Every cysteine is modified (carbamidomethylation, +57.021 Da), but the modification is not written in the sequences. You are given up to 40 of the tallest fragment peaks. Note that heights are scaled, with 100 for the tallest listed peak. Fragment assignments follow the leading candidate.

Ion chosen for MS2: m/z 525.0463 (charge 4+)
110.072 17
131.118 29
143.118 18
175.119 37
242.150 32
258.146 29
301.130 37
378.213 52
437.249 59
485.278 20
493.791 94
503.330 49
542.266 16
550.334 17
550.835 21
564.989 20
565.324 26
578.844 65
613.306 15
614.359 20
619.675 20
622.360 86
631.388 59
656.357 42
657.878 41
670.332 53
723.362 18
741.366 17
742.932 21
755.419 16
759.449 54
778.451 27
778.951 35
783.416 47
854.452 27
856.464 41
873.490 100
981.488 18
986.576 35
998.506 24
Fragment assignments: 175.119 (y1), 503.330 (y4), 631.388 (y5), 759.449 (y6), 873.490 (y7), 437.249 (y7++), 986.576 (y8), 493.791 (y8++), 550.334 (y9++), 578.844 (y10++), 622.360 (y11++), 657.878 (y12++), 742.932 (y14++), 778.451 (y15++), 564.989 (y16+++), 242.150 (b2), 613.306 (b5), 670.332 (b6), 783.416 (b7), 854.452 (b8), 998.506 (b10), 614.359 (y5-NH3), 856.464 (y7-NH3), 485.278 (y8-NH3++), 981.488 (b10-NH3), 755.419 (a7), 258.146 (int(SGL)), 301.130 (int(YH)), 110.072 (imm. H), 550.835 (y9++ iso1), 565.324 (y16+++ iso1), 778.951 (y15++ iso1)
Potential peptides:
1) LQYHAGLASGLLNQQSLKR	confident, 99%
Theoretical neutral mass: 2096.1491 Da; Mass error: +3.3 ppm; Intensity explained: 85%; Cleavages seen: 15 of 18; Source protein: Mediator of RNA polymerase II transcription subunit 27 (MED27, Q6P2C8); Observed mass: 2096.156 Da; Residues whose order the peaks leave open: L1-Q2, S16-K18

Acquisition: organism=Homo sapiens. Protease used: trypsin. Peptides were fragmented with HCD.